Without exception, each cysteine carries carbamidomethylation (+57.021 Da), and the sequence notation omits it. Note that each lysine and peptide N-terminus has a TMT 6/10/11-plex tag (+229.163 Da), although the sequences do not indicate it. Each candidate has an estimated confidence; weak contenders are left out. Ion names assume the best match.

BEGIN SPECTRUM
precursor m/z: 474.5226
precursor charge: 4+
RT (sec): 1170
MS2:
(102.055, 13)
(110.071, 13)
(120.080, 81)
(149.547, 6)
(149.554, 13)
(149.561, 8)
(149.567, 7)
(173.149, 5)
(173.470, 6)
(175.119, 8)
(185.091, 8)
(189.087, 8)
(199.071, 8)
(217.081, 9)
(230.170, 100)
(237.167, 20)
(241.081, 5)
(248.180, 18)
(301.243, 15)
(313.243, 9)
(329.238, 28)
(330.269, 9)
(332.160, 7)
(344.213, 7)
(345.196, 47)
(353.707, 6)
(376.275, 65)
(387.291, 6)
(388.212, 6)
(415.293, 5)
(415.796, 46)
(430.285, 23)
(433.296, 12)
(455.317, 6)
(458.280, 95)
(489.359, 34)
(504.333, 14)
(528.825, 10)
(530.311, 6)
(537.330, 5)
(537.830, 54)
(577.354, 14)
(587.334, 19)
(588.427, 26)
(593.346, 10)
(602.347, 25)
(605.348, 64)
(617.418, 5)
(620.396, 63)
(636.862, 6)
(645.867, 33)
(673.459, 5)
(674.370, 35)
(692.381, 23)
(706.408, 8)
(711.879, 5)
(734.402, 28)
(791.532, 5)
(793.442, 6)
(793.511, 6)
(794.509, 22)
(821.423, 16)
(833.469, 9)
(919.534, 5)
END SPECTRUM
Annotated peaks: 376.28 [y1+], 237.17 [y2++], 415.80 [y3++], 537.83 [y5++], 602.35 [y6++], 645.87 [y7++], 345.20 [b1+], 458.28 [b2+], 605.35 [b3+], 692.38 [b4+], 821.42 [b5+], 711.88 [b8++], 455.32 [y2-H2O+], 528.83 [y5-H2O++], 593.35 [y6-H2O++], 636.86 [y7-H2O++], 587.33 [b3-H2O+], 674.37 [b4-H2O+], 430.29 [a2+], 577.35 [a3+], 189.09 [internal SE-CO], 199.07 [internal SE-H2O], 217.08 [internal SE], 102.06 [E immonium], 120.08 [F immonium], 230.17 [cleaved tag]
Ranked matches:
  DLFSEEDKPK	0.99
Modified residues: only the fixed ones | Mass error: -2.3 ppm | Intensity explained: 65% | Backbone bonds with an ion: 8 of 9 | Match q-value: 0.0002 | Protein match: DUF2433 domain-containing protein (CTHT_0043510, G0S8V0) | Residues: 655-664 | Species: Chaetomium thermophilum

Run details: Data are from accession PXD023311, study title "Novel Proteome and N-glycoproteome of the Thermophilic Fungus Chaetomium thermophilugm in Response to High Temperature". The sample was sourced from Thermochaetoides thermophila. The sample: strain: CGMCC 3.17990; material: mycelium; medium: CCM medium; time: 3 days growth; temperature: 30, 50 and 55 °C mixed in one TMT set; fraction: 10. Proteolysis: trypsin. MS2 spectra: HCD, acquired on Q Exactive Plus.